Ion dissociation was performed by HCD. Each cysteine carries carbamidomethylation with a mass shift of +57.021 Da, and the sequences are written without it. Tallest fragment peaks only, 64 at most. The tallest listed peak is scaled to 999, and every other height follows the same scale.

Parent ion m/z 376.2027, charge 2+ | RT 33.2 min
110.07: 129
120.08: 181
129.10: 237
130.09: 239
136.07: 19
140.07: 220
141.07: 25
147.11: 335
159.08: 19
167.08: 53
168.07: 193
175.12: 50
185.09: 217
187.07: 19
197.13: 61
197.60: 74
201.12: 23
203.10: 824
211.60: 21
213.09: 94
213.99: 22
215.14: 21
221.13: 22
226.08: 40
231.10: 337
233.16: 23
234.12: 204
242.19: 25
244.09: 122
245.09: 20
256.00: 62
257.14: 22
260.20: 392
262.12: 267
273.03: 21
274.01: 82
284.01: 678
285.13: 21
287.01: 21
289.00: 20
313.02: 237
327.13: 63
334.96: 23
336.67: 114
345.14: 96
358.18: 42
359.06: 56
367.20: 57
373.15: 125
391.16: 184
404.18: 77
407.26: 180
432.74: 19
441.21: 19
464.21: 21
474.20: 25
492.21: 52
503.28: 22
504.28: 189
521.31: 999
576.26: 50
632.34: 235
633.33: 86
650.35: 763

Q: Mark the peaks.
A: 521.31 -> y(4), 203.10 -> a(2), 650.35 -> y(5), 260.20 -> y(2), 231.10 -> b(2), 147.11 -> y(1), 262.12 -> int NF, 130.09 -> y(1)-NH3, 129.10 -> y(1)-H2O, 632.34 -> y(5)-H2O, 234.12 -> int NF-CO, 504.28 -> y(4)-NH3, 391.16 -> int ENF, 120.08 -> immonium F, 407.26 -> y(3), 373.15 -> int ENF-H2O, 244.09 -> int EN, 345.14 -> b(3), 213.09 -> b(2)-H2O, 327.13 -> b(3)-H2O, 367.20 -> prec-H2O²⁺, 492.21 -> b(4), 226.08 -> int EN-H2O, 474.20 -> b(4)-H2O, 242.19 -> y(2)-H2O, 464.21 -> a(4)

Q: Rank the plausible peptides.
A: TENFLK (99%)

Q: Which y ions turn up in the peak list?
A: y1, y2, y3, y4 and y5.

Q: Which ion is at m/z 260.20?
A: The peak at m/z 260.20 comes from y(2), that is, the last 2 residues (LK), charge 1+.

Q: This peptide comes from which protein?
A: Dystonin (DST, Q03001), residues 3707 to 3712 (not unique: other genes encoding it, 1).